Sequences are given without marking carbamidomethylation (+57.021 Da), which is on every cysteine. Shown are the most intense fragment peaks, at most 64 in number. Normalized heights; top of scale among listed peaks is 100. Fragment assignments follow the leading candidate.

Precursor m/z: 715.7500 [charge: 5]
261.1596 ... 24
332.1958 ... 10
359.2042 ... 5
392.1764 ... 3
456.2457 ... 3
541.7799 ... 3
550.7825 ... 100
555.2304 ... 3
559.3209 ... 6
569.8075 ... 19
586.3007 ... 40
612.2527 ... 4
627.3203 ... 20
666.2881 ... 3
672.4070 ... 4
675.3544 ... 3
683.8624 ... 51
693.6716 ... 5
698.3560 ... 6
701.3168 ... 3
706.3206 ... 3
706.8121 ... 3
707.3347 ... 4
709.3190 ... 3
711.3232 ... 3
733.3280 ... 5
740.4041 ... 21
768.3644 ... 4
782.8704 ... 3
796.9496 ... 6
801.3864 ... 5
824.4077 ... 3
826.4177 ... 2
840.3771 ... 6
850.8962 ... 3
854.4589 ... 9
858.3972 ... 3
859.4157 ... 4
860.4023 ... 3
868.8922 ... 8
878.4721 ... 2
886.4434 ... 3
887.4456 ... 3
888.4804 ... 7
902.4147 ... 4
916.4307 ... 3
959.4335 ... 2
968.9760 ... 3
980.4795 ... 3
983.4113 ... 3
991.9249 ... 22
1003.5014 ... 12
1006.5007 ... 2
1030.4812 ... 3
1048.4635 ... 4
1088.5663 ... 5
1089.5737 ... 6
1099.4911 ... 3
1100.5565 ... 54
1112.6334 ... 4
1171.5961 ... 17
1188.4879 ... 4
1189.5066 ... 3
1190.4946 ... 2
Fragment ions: 698.3560 y6; 569.8075 y10++; 627.3203 y11++ +D; 683.8624 y12++ +L; 456.2457 y12+++; 740.4041 y13++ +I; 796.9496 y14++ +L; 854.4589 y15++ +D; 801.3864 b7; 733.3280 b13++; 782.8704 b14++ +V; 840.3771 b15++ +D; 868.8922 b16++ +G; 991.9249 b18++ +MD; 1048.4635 b19++ +L; 675.3544 y12-NH3++; 983.4113 b18-NH3++
Sequences that fit:
1. YDTVHGKYDGTVEVDGMDLILDGQRVPTSHTR | highly likely
Modifications: none | Formula: C153H240N44O53S | Matched intensity: 33% | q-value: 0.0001 | Protein match: Glyceraldehyde-3-phosphate dehydrogenase (GAP, D7FSU9) | Organism: Ectocarpus siliculosus | Neutral mass: 3573.714 Da | Order taken from the database: Y1-K7, Y8-E13, G23-V26, P27-R32
Another precursor seems to contribute: FLAPDSEITVSPR (2+, m/z 716.38): 261.1596 b2; 332.1958 b3; 359.2042 y3; 559.3209 y5; 672.4070 y6; 888.4804 y8; 1003.5014 y9; 1100.5565 y10; 1171.5961 y11

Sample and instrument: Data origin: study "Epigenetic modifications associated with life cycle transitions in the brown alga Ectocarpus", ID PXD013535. This one is from Ectocarpus siliculosus. The digest was prepared with trypsin. Setup: Q Exactive HF-X, HCD.